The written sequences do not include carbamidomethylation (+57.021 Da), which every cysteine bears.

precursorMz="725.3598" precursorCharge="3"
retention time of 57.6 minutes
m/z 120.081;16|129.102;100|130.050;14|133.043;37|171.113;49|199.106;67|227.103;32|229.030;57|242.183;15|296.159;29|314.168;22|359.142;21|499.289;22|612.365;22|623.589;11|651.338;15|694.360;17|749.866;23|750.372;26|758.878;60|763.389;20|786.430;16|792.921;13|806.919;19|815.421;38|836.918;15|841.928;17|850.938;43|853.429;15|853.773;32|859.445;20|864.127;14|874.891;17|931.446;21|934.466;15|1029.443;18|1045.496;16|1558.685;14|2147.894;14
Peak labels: 314.168 (y3 +PTP); 242.183 (b2 +KL); 499.289 (b4 +QE); 612.365 (b5 +L); 786.430 (b7 +SS); 694.360 (b13^2); 758.878 (b14^2 +E); 815.421 (b15^2 +L); 850.938 (b16^2 +A); 199.106 (y2-18); 296.159 (y3-18); 749.866 (b14-18^2); 750.372 (b14-17^2); 806.919 (b15-17^2); 841.928 (b16-18^2); 133.043 (immonium C(cam))
Call: KLQELSSKADEASELACPTP (90%)
Modified residues: only the fixed ones; Chemical formula: C91H152N24O35S; Calculated monoisotopic mass: 2173.0573 Da; Error: +0.1 ppm; Share of listed intensity explained: 46%; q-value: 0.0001; Protein's organism: Homo sapiens; Neutral mass: 2173.058 Da; Order not shown by the fragments: K1-L2, Q3-E4, K8-S13, P18-P20

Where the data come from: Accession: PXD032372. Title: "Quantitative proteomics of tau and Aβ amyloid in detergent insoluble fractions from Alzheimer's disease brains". Sample: Homo sapiens. Conditions of this sample: material: frontal cortex; clinical group: Alzheimer's disease. The proteins were cleaved with Lys-N. Which instrument and fragmentation? Orbitrap Eclipse and HCD.